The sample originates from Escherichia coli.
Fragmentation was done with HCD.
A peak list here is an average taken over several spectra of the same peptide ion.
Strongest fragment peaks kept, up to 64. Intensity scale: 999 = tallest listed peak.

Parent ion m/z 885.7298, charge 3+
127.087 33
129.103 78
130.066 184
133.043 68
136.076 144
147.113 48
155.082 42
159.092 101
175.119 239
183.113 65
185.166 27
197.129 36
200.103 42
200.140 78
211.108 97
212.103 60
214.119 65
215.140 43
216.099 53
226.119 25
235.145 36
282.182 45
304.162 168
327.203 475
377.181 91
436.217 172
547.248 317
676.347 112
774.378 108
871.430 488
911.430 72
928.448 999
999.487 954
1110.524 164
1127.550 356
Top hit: LNVYWTMC[Carbamidomethyl]TNNMQAGPNINEER (good)
Modified residues: carbamidomethylation on C8 | Elemental formula: C111H171N33O37S3 | Monoisotopic mass: 2654.1676 Da | Explained intensity: 91% | Backbone bonds with an ion: 10 of 21 | Source protein: Periplasmic nitrate reductase (napA, P33937) | Location: 473-494 | Taxon: Escherichia coli
Peak labels: y1 (175.119), y2 (304.162), y4 (547.248), y6 (774.378), y7 (871.430), y7^2 (436.217), y8 (928.448), y9 (999.487), y10 (1127.550), b3 (327.203), b5 (676.347), y8-17 (911.430), y10-17 (1110.524), b2-17 (211.108), a2 (200.140), int(GP-28) (127.087), int(GP) (155.082), int(QA) (200.103), int(PN) (212.103), int(NV) (214.119), int(TN) (216.099), int(AGP) (226.119), int(NVY) (377.181), immonium C(cam) (133.043), immonium Y (136.076), immonium W (159.092)